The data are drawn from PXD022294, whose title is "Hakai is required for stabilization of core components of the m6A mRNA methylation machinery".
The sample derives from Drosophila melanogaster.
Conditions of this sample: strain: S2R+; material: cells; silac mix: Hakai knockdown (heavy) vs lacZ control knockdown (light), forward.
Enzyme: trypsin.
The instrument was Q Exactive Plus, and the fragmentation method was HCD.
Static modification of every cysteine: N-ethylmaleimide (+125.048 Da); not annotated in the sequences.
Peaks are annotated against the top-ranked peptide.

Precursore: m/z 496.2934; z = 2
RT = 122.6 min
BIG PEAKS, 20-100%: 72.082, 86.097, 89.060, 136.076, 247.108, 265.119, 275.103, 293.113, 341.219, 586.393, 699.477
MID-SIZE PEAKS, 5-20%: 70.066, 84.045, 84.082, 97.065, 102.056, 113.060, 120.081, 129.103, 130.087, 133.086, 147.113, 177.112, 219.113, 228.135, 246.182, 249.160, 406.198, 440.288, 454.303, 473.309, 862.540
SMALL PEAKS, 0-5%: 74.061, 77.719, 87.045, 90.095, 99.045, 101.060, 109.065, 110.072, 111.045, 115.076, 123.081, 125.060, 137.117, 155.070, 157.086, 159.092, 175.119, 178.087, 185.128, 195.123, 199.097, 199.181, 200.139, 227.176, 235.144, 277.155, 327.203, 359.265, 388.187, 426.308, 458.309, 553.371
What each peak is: 147.11 = y1, 246.18 = y2, 359.27 = y3, 473.31 = y4, 586.39 = y5, 699.48 = y6, 862.54 = y7, 293.11 = b2, 406.20 = b3, 129.10 = y1-H2O, 130.09 = y1-NH3, 275.10 = b2-H2O, 388.19 = b3-H2O, 102.06 = a1, 265.12 = a2, 199.18 = internal IL-CO, 200.14 = internal LN-CO, 227.18 = internal IL, 228.14 = internal LN, 249.16 = internal YI-CO, 277.16 = internal YI, 327.20 = internal NIV, 341.22 = internal ILN, 440.29 = internal LNIV, 454.30 = internal ILNI, 72.08 = imm. V, 84.08 = imm. K-NH3, 86.10 = imm. L/I, 136.08 = imm. Y
First choice: (ac)-SYILNIVK
Confidence in the match: more likely than not, 80%
Neutral mass: 990.572 Da